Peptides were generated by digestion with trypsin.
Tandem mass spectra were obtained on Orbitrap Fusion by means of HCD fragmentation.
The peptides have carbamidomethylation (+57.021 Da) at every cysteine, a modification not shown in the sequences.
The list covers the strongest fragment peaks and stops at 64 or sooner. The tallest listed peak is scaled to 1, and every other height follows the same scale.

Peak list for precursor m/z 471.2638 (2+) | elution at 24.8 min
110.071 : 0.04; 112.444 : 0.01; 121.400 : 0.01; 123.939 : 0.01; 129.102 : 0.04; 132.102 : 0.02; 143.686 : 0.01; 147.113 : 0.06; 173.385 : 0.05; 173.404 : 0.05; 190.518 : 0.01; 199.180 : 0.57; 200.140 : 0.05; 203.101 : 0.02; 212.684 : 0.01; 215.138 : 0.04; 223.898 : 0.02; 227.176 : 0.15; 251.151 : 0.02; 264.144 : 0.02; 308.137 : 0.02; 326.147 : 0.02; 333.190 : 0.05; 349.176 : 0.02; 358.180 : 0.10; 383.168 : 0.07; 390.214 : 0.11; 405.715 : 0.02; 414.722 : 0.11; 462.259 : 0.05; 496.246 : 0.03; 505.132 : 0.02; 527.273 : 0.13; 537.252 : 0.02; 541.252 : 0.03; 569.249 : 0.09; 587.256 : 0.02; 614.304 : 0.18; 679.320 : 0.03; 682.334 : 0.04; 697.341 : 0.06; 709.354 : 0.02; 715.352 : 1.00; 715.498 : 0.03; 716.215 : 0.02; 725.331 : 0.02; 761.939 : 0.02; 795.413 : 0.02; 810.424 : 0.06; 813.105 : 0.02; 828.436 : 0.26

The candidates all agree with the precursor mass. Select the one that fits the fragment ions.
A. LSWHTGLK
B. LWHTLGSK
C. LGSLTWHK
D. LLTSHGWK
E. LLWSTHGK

D fits best.

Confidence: 99%
Peak annotations: 147.113 y1, 333.190 y2, 390.214 y3, 527.273 y4, 614.304 y5, 715.352 y6, 358.180 y6++, 828.436 y7, 414.722 y7++, 227.176 b2, 795.413 b7, 129.102 y1-H2O, 697.341 y6-H2O, 349.176 y6-H2O++, 810.424 y7-H2O, 405.715 y7-H2O++, 199.180 a2, 462.259 parent-H2O++, 215.138 internal-LT, 308.137 internal-TSH-H2O, 326.147 internal-TSH, 383.168 internal-TSHG, 110.071 H immonium